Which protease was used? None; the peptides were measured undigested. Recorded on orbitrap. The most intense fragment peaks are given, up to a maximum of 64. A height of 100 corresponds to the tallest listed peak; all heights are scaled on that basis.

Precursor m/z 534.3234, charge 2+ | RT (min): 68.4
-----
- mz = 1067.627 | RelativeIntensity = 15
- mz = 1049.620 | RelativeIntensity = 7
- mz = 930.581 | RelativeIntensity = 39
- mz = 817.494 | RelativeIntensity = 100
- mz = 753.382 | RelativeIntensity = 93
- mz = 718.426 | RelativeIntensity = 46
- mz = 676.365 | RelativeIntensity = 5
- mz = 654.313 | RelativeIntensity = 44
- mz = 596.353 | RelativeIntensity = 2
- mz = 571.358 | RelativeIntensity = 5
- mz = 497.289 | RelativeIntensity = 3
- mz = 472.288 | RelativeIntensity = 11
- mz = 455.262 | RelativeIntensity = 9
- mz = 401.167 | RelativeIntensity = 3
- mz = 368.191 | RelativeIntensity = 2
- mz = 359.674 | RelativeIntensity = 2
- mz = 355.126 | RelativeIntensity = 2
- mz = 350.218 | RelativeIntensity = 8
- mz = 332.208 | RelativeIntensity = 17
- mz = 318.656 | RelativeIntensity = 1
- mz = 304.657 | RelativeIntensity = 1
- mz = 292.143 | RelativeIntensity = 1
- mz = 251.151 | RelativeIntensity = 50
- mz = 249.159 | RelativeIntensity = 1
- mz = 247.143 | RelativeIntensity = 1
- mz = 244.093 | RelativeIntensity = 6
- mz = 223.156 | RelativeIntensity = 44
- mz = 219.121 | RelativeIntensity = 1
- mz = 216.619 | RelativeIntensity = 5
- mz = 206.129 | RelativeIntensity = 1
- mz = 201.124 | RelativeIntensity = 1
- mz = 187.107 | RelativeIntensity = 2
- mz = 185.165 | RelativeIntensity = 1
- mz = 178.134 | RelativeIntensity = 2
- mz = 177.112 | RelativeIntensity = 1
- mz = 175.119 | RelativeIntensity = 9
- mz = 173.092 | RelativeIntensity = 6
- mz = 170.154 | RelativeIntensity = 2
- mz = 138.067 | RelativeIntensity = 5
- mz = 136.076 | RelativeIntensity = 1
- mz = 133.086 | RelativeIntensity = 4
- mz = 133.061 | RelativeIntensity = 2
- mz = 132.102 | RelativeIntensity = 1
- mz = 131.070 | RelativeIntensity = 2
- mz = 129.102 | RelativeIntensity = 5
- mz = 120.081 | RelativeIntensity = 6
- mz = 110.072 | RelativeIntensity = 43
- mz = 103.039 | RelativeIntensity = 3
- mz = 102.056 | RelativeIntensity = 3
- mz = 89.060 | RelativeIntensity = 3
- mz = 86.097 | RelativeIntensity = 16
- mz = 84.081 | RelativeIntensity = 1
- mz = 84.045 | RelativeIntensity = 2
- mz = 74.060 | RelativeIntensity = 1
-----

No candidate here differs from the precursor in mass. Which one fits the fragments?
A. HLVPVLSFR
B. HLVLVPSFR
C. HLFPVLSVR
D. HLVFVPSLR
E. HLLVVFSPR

D; HLVFVPSLR.

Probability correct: 99%
Peaks accounted for: 86.097 imm L/I, 110.072 imm H, 120.081 imm F, 175.119 y1, 201.124 internal-SL, 223.156 a2, 247.143 internal-VF, 251.151 b2, 332.208 b3-H2O, 350.218 b3, 455.262 y4-NH3, 472.288 y4, 497.289 b4, 571.358 y5, 596.353 b5, 718.426 y6, 817.494 y7, 930.581 y8